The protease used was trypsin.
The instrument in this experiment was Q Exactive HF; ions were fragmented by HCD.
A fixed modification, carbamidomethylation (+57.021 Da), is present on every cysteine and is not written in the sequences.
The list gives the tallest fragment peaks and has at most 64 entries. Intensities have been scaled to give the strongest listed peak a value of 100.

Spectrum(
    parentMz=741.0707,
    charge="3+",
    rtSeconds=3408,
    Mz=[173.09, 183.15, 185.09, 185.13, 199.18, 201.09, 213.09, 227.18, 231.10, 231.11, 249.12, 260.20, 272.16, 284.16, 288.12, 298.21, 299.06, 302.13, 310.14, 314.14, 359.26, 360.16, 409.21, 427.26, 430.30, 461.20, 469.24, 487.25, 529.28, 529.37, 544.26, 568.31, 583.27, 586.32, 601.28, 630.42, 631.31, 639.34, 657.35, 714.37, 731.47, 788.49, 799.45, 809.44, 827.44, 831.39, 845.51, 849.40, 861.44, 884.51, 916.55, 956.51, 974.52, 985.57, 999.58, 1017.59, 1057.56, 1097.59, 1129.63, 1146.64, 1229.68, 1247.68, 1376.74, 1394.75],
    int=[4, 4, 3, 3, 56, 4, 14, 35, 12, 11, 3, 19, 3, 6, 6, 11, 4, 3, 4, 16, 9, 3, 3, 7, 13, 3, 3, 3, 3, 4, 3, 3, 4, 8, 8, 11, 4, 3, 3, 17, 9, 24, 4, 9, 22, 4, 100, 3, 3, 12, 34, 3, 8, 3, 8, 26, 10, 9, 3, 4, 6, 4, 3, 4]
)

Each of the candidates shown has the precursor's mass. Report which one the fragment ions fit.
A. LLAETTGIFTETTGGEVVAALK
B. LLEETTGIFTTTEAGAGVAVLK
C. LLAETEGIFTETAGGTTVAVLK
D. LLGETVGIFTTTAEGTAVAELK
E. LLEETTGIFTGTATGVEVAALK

The answer is LLAETEGIFTETAGGTTVAVLK, option C.

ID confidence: 0.99
Fragment matches:
173.09,int TA
185.13,int LA
199.18,a(2)
201.09,int AE
213.09,int ET-H2O
227.18,b(2)
231.10,int ET
231.11,int FT-H2O
249.12,int FT
260.20,y(2)
272.16,int TVA
288.12,int TEG
298.21,b(3)
302.13,int AET
359.26,y(3)
427.26,b(4)
430.30,y(4)
529.37,y(5)
630.42,y(6)
657.35,b(6)
714.37,b(7)
731.47,y(7)
788.49,y(8)
809.44,b(8)-H2O
845.51,y(9)
916.55,y(10)
956.51,b(9)-H2O
974.52,b(9)
999.58,y(11)-H2O
1017.59,y(11)
1057.56,b(10)-H2O
1146.64,y(12)
1229.68,y(13)-H2O
1247.68,y(13)
1376.74,y(14)-H2O
1394.75,y(14)